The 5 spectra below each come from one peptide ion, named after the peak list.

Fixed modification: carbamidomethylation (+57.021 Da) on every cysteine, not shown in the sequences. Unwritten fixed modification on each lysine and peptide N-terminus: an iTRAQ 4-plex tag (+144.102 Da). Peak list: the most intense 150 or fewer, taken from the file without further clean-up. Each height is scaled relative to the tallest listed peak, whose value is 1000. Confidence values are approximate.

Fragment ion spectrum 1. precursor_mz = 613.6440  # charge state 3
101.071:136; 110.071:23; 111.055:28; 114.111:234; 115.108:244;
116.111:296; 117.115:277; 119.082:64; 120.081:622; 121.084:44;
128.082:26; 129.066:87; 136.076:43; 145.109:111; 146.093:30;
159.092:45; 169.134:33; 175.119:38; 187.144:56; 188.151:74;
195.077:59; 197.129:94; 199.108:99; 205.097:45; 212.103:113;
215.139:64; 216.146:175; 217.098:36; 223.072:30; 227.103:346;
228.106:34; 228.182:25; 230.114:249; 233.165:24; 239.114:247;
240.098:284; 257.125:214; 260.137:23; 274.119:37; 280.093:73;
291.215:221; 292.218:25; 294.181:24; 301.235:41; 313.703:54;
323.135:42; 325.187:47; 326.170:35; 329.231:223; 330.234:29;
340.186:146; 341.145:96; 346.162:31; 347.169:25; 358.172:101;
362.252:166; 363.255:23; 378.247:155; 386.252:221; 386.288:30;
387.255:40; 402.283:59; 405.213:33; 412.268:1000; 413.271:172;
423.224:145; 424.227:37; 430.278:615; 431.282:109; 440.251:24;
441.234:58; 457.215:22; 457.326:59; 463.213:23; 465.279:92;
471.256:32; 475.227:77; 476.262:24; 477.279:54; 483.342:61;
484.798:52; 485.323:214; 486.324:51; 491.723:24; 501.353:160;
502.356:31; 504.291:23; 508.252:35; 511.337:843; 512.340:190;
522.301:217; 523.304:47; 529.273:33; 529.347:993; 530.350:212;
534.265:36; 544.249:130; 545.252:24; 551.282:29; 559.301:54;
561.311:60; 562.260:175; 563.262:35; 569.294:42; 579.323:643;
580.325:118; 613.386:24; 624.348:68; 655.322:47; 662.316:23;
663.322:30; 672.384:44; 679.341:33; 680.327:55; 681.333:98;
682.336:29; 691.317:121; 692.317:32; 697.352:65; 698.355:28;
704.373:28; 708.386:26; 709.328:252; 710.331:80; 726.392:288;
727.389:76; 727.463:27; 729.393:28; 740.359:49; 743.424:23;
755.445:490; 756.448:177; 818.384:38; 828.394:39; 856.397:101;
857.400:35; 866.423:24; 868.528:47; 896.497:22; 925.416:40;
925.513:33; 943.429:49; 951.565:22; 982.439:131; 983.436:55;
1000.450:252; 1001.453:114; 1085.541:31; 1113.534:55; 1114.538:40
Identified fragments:
- y1 +K, 291.215
- y2 +S, 378.247
- y3 +S, 465.279
- y4 +G, 522.301
- y5 +G, 579.323
- y6 +F, 726.392
- y8 +GL, 896.497
- b1 +N[Deamidated], 260.137
- b3 +SQ, 475.227
- b4 +S, 562.260
- b5 +F, 709.328
- b6 +F, 856.397
- b7 +S, 943.429
- b8 +G, 1000.450
- b9 +L, 1113.534
- y4-H2O, 504.291
- y5-H2O, 561.311
- y6-H2O, 708.386
- b3-H2O, 457.215
- b4-H2O, 544.249
- b5-H2O, 691.317
- b7-H2O, 925.416
- b8-H2O, 982.439
- a4, 534.265
- a5, 681.333
- a9, 1085.541
- int. FSGL, 405.213
- imm. Q, 101.071
- imm. F, 120.081
- intact tag, 145.109
- reporter ion, 114.111
- reporter ion, 115.108
- reporter ion, 116.111
- reporter ion, 117.115
- imm. F isotope, 121.084
- y1 isotope, 292.218
- y4 isotope, 523.304
- b4-H2O isotope, 545.252
- b4 isotope, 563.262
- y5 isotope, 580.325
- a5 isotope, 682.336
- b5-H2O isotope, 692.317
- b5 isotope, 710.331
- y6 isotope, 727.389
- b6 isotope, 857.400
- b8-H2O isotope, 983.436
- b8 isotope, 1001.453
- b9 isotope, 1114.538
Potential peptides:
* N[Deamidated]SQSFFSGLFGGSSK (confidence 95%)
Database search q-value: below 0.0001; Protein match: Alpha-soluble NSF attachment protein (Napa, Q9DB05); Location: 23-37

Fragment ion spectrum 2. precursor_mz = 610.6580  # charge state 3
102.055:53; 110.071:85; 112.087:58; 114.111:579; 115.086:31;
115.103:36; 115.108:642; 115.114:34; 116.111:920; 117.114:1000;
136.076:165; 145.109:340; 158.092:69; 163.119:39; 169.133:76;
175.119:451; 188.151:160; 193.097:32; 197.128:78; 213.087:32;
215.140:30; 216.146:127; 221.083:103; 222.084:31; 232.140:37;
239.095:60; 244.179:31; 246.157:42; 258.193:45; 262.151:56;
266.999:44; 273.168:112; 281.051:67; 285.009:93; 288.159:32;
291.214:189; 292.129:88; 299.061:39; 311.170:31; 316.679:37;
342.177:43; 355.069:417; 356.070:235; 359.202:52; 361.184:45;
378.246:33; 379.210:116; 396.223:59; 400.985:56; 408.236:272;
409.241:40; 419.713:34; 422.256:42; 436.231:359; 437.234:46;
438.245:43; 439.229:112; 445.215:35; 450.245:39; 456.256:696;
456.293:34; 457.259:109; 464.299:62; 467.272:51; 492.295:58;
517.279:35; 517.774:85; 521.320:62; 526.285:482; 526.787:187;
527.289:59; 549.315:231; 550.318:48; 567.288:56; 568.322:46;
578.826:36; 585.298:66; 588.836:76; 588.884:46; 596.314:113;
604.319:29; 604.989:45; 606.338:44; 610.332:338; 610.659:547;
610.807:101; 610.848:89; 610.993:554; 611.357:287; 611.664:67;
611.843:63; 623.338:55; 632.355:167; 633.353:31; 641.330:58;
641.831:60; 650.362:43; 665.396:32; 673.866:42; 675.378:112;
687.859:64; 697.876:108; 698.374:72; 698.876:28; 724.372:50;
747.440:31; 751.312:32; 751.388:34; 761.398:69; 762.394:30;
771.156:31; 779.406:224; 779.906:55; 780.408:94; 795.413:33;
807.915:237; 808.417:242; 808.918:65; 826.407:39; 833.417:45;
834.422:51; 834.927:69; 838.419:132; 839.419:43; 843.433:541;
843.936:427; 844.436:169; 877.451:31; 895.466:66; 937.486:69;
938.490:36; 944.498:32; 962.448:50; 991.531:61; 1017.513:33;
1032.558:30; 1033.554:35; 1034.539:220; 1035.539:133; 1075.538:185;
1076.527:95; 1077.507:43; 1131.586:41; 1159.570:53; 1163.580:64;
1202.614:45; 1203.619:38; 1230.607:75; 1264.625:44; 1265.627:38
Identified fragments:
- y1 +R, 175.119
- y2 +S, 262.151
- y3 +P, 359.202
- y4 +P, 456.256
- y5 +E, 585.298
- y9++, 526.285
- y11++ +TE, 641.330
- y12++ +L, 697.876
- y14++ +GY, 807.915
- b1 +A, 216.146
- b2 +G, 273.168
- b3 +Y, 436.231
- b4 +L, 549.315
- b5 +T, 650.362
- b6 +E, 779.406
- b10++, 623.338
- b11++ +E, 687.859
- y1-NH3, 158.092
- y3-NH3, 342.177
- y4-H2O, 438.245
- y4-NH3, 439.229
- y5-H2O, 567.288
- y6-NH3, 724.372
- y7-NH3, 838.419
- y7-NH3++, 419.713
- y8-NH3, 937.486
- y9-H2O, 1033.554
- y9-NH3, 1034.539
- y9-H2O++, 517.279
- y9-NH3++, 517.774
- y10-NH3, 1163.580
- y11-NH3, 1264.625
- b5-H2O, 632.355
- b6-H2O, 761.398
- a1, 188.151
- a3, 408.236
- a4, 521.320
- prec-NH3+++, 604.989
- prec+++, 610.659
- int. PV-CO, 169.133
- int. PV, 197.128
- int. LT, 215.140
- int. PVN, 311.170
- int. PVNR, 467.272
- int. PVNRE, 596.314
- imm. E, 102.055
- imm. R-NH3, 112.087
- imm. Y, 136.076
- intact tag, 145.109
- reporter ion, 114.111
- reporter ion, 115.103
- reporter ion, 115.108
- reporter ion, 115.114
- reporter ion, 116.111
- reporter ion, 117.114
- a3 isotope, 409.241
- b3 isotope, 437.234
- y4 isotope, 457.259
- y9++ isotope, 526.787
- y9++ 2nd isotope, 527.289
- b4 isotope, 550.318
- prec+++ isotope, 610.993
- b5-H2O isotope, 633.353
- y11++ isotope, 641.831
- y12++ isotope, 698.374
- y12++ 2nd isotope, 698.876
- b6 isotope, 780.408
- y14++ isotope, 808.417
- y14++ 2nd isotope, 808.918
- y7-NH3 isotope, 839.419
- y8-NH3 isotope, 938.490
- y9-NH3 isotope, 1035.539
- y11-NH3 isotope, 1265.627
Potential peptides:
* AGYLTEPVNREPPSR (confidence 99%)
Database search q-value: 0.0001; Protein match: Glycerol-3-phosphate dehydrogenase, mitochondrial (Gpd2, Q64521); Location: 43-57

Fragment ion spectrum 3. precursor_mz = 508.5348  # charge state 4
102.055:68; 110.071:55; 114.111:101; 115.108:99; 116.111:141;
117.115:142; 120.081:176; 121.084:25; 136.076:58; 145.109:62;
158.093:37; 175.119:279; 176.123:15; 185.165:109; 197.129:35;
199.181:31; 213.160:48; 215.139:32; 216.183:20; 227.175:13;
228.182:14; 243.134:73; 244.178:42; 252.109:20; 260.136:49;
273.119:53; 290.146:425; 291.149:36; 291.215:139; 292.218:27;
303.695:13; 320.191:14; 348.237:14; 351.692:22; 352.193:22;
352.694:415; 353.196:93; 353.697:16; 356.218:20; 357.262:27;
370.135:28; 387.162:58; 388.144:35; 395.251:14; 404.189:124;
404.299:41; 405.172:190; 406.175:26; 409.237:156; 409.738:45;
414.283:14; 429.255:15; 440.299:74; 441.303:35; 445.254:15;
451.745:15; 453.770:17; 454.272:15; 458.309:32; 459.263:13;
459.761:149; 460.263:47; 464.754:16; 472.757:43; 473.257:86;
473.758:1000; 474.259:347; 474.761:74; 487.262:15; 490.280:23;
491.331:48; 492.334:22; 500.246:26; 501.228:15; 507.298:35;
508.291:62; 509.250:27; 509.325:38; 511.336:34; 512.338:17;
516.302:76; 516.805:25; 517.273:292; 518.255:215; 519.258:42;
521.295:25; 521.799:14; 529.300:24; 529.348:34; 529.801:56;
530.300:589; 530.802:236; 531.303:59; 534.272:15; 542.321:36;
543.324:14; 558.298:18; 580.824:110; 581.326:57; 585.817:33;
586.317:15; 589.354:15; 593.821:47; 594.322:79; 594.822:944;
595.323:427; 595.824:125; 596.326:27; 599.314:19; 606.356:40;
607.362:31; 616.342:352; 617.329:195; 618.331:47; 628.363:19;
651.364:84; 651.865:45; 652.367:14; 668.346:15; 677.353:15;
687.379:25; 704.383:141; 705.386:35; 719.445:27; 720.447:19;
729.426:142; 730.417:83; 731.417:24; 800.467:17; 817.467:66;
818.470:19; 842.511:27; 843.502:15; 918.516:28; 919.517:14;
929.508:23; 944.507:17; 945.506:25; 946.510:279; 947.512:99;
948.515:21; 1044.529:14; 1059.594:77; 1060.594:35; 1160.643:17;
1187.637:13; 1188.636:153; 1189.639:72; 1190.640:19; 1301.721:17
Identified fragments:
- y1 +R, 175.119
- y2 +D, 290.146
- y3 +N[Deamidated], 405.172
- y4 +L, 518.255
- y5 +V, 617.329
- y6 +I, 730.417
- y7 +I, 843.502
- b1 +D, 260.136
- b3 +KG, 589.354
- b4 +D, 704.383
- b4++, 352.694
- b5 +L, 817.467
- b5++, 409.237
- b6 +E, 946.510
- b6++, 473.758
- b7 +L, 1059.594
- b7++, 530.300
- b8 +E, 1188.636
- b8++, 594.822
- b9 +I, 1301.721
- b9++, 651.364
- y1-NH3, 158.093
- y2-NH3, 273.119
- y3-H2O, 387.162
- y3-NH3, 388.144
- y4-H2O, 500.246
- y4-NH3, 501.228
- y5-H2O, 599.314
- b6-H2O++, 464.754
- b7-H2O++, 521.295
- b8-H2O++, 585.817
- a6, 918.516
- a8, 1160.643
- int. IV-CO, 185.165
- int. II-CO, 199.181
- int. IV, 213.160
- int. LE-CO, 215.139
- int. II, 227.175
- int. LE, 243.134
- int. LEL, 356.218
- int. KGD, 445.254
- imm. E, 102.055
- intact tag, 145.109
- reporter ion, 114.111
- reporter ion, 115.108
- reporter ion, 116.111
- reporter ion, 117.115
- y1 isotope, 176.123
- y2 isotope, 291.149
- b4++ isotope, 353.196
- b4++ 2nd isotope, 353.697
- y3 isotope, 406.175
- b5++ isotope, 409.738
- b6++ isotope, 474.259
- b6++ 2nd isotope, 474.761
- y4 isotope, 519.258
- b7-H2O++ isotope, 521.799
- b7++ isotope, 530.802
- b7++ 2nd isotope, 531.303
- b8-H2O++ isotope, 586.317
- b8++ isotope, 595.323
- b8++ 2nd isotope, 595.824
- b8++ 3rd isotope, 596.326
- y5 isotope, 618.331
- b9++ isotope, 651.865
- b9++ 2nd isotope, 652.367
- b4 isotope, 705.386
- y6 isotope, 731.417
- b5 isotope, 818.470
- a6 isotope, 919.517
- b6 isotope, 947.512
- b6 2nd isotope, 948.515
- b7 isotope, 1060.594
- b8 isotope, 1189.639
- b8 2nd isotope, 1190.640
Potential peptides:
* DKGDLELEIIVLN[Deamidated]DR (confidence 85%)
* DKGDLELEIIVLNDR isolated at M+1 (confidence 10%)
Deamidation and a 13C precursor both add about 1 Da.
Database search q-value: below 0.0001; Protein match: Outer dense fiber protein 2 (Odf2, A3KGV1); Location: 454-468

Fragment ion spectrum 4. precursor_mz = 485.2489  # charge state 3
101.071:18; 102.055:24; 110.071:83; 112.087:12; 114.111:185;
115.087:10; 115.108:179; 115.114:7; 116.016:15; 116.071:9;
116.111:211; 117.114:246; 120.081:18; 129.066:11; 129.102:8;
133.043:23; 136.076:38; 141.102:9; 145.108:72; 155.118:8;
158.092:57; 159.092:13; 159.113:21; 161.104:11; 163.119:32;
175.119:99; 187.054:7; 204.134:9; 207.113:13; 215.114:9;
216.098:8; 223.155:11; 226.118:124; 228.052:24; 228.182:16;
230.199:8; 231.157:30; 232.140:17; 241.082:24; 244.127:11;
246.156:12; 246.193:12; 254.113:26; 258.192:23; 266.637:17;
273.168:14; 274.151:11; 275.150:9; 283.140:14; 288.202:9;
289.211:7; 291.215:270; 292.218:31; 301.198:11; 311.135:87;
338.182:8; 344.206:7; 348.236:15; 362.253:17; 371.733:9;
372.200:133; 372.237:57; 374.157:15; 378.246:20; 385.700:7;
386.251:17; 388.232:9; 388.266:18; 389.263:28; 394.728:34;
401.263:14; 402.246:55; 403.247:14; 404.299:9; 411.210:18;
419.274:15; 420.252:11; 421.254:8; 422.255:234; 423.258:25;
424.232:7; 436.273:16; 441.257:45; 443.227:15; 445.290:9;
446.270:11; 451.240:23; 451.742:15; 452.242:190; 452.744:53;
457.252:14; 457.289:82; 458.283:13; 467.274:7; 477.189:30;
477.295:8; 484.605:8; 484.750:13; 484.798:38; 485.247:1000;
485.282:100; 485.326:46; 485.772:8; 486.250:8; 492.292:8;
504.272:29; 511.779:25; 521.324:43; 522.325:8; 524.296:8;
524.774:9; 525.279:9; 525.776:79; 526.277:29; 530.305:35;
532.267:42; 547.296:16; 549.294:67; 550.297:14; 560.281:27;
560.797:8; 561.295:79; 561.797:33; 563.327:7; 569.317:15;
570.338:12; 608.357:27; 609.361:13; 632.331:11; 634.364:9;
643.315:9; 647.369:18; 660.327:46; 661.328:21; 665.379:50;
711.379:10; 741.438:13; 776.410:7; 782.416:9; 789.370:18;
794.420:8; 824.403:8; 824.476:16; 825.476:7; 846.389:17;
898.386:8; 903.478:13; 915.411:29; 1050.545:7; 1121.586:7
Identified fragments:
- y1 +K, 291.215
- y2 +M, 422.255
- y3 +V, 521.324
- y4 +S, 608.357
- y5 +G, 665.379
- y6 +E, 794.420
- b1 +L, 258.192
- b2 +N, 372.237
- b3 +C, 532.267
- b4 +Q, 660.327
- b5 +E, 789.370
- b6 +G, 846.389
- y5-H2O, 647.369
- y6-H2O, 776.410
- b7-H2O, 915.411
- a1, 230.199
- a3, 504.272
- a4, 632.331
- int. GSV-H2O, 226.118
- int. GSV, 244.127
- imm. Q, 101.071
- imm. E, 102.055
- imm. C(cam), 133.043
- intact tag, 145.108
- reporter ion, 114.111
- reporter ion, 115.108
- reporter ion, 115.114
- reporter ion, 116.111
- reporter ion, 117.114
- y1 isotope, 292.218
- y2 isotope, 423.258
- y3 isotope, 522.325
- y4 isotope, 609.361
- b4 isotope, 661.328
Potential peptides:
* LNCQEGSVMK (confidence 99%)
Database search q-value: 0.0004; Protein match: Ly6/PLAUR domain containing 10 (Lypd10, Q810N3); Location: 24-33

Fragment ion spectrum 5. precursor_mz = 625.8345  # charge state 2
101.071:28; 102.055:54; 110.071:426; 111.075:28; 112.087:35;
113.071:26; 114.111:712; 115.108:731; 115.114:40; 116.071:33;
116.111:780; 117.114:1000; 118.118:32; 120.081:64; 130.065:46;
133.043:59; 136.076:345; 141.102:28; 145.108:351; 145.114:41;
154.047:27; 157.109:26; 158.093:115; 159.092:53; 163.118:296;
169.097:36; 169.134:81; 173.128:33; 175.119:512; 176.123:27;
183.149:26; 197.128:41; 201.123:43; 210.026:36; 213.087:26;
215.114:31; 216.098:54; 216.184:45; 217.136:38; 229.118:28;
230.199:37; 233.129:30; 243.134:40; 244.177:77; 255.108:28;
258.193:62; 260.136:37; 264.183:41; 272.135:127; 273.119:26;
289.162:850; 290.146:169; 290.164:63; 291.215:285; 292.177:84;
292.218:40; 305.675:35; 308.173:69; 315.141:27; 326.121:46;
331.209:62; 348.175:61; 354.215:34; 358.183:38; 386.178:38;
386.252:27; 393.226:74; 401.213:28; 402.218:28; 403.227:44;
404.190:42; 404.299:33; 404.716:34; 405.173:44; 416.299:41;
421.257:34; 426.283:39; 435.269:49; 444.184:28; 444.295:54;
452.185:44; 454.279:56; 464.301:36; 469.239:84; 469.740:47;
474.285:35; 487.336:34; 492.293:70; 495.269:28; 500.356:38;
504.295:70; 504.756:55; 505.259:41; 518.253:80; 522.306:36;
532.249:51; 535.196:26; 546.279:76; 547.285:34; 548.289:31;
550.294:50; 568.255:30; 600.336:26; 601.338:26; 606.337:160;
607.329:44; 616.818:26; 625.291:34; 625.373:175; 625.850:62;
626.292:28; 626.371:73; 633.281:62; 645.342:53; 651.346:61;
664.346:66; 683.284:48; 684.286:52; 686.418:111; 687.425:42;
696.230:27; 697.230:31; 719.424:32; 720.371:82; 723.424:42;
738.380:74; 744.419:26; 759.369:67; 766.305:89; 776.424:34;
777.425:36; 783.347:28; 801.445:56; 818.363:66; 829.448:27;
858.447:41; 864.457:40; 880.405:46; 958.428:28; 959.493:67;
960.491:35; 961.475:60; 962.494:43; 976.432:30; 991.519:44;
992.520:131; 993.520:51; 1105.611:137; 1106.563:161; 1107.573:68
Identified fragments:
- y1 +R, 175.119
- y2 +N, 289.162
- y3 +N[Deamidated], 404.190
- y5 +AG, 532.249
- y6 +I, 645.342
- y7 +N, 759.369
- y8 +V, 858.447
- y9 +T, 959.493
- b1 +F, 292.177
- b2 +T, 393.226
- b3 +V, 492.293
- b4 +N, 606.337
- b5 +I, 719.424
- b8 +AGN[Deamidated], 962.494
- y1-H2O, 157.109
- y1-NH3, 158.093
- y2-NH3, 272.135
- y3-H2O, 386.178
- y4-NH3, 444.184
- b3-H2O, 474.285
- a1, 264.183
- a3, 464.301
- imm. R-NH3, 112.087
- imm. F, 120.081
- intact tag, 145.108
- reporter ion, 114.111
- reporter ion, 115.108
- reporter ion, 115.114
- reporter ion, 116.111
- reporter ion, 117.114
- reporter ion isotope, 118.118
- y1 isotope, 176.123
- y2 isotope, 290.164
- y9 isotope, 960.491
Potential peptides:
* FTVNIAGN[Deamidated]NR (confidence 98%)
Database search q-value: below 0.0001; Protein match: Leucine-rich repeat-containing protein 34 (Lrrc34, Q9DAM1); Location: 42-51

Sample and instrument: The sample analysed here came from Mus musculus. Conditions of this sample: material: sperm; itraq mix: Cmtm4 knockout and wild type. Protease: trypsin. Measured on Q Exactive.